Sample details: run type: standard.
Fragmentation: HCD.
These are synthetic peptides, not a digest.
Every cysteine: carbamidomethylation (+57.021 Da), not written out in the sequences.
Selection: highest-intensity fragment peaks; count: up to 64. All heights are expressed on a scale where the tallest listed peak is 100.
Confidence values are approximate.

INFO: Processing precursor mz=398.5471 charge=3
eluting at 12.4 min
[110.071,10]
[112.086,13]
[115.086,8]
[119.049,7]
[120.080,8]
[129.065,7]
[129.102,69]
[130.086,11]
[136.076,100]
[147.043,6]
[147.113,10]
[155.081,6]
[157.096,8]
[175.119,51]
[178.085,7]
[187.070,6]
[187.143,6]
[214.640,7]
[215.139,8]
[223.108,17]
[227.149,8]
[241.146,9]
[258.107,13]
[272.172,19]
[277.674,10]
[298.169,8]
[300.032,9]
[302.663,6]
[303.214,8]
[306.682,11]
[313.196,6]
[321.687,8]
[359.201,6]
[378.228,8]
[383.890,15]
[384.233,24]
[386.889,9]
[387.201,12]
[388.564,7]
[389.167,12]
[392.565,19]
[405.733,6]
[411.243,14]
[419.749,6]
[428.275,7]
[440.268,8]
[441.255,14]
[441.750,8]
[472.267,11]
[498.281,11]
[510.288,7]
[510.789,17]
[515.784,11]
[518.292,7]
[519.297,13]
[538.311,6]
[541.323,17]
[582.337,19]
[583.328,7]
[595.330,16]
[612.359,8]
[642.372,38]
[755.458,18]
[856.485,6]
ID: YSSTLTTHKR (firm)
Modifications: none | Elemental formula: C51H84N16O17 | Monoisotopic mass: 1192.6200 Da | Precursor error: -0.5 ppm | Stretches of unproven order: none
Interpreted peaks: 110.071 [Imm-H]; 112.086 [Imm-R-NH3]; 136.076 [Imm-Y]; 175.119 [y1+]; 223.108 [a2+]; 303.214 [y2+]; 321.687 [y5++]; 378.228 [y6++]; 419.749 [y7-H2O++]; 440.268 [y3+]; 472.267 [y8++]; 515.784 [y9++]; 541.323 [y4+]; 642.372 [y5+]; 755.458 [y6+]; 856.485 [y7+]